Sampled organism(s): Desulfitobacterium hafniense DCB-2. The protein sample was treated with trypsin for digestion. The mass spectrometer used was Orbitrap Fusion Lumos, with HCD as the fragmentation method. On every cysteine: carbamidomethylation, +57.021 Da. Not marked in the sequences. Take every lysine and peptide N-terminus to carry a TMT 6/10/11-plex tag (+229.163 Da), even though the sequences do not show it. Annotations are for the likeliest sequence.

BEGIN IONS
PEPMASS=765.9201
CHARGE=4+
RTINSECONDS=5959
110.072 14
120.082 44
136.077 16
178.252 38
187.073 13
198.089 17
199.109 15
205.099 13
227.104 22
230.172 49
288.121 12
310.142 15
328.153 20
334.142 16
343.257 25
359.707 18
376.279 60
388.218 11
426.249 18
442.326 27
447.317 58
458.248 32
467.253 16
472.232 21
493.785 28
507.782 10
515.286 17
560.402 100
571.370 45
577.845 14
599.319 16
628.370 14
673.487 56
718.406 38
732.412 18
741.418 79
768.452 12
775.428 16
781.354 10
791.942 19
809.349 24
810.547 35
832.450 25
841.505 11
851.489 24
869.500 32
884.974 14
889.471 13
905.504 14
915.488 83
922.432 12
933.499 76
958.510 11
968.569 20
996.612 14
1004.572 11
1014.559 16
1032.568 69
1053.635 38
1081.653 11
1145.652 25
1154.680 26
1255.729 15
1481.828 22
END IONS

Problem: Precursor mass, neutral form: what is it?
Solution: 3059.651 Da, from (m/z − 1.00728) × 4.

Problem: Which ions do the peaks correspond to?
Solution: 110.072 = Imm-H | 120.082 = Imm-F | 187.073 = internal GE | 199.109 = internal TP | 205.099 = internal FG | 227.104 = internal PE | 230.172 = cleaved tag | 288.121 = internal GET | 310.142 = internal ETP-H2O | 328.153 = internal ETP | 334.142 = internal FGE | 343.257 = b1 | 376.279 = y1 | 442.326 = b2 | 447.317 = y2 | 560.402 = y3 | 571.370 = b3 | 577.845 = y9++ | 628.370 = y10++ | 673.487 = y4 | 718.406 = b4 | 732.412 = y12-H2O++ | 741.418 = y12++ | 768.452 = b6-CH4SO | 775.428 = b5 | 791.942 = y13++ | 810.547 = y5 | 832.450 = b6 | 869.500 = b7-CH4SO | 884.974 = y15++ | 905.504 = a7 | 915.488 = b7-H2O | 933.499 = b7 | 958.510 = y16++ | 968.569 = b8-CH4SO | 996.612 = y7 | 1004.572 = a8 | 1014.559 = b8-H2O | 1032.568 = b8 | 1053.635 = y8 | 1081.653 = b9-CH4SO | 1145.652 = b9 | 1154.680 = y9 | 1255.729 = y10 | 1481.828 = y12

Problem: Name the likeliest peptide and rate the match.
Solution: {"LVEM[Oxidation]GGTVIFGETPETTGGEHILAK": "confident"}

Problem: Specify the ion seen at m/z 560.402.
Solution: m/z 560.402 is identified as y3, representing the last 3 residues (LAK), charge 1+.

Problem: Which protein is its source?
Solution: Altronate dehydratase (Dhaf_4418, B8FVM1), residues 172 to 196.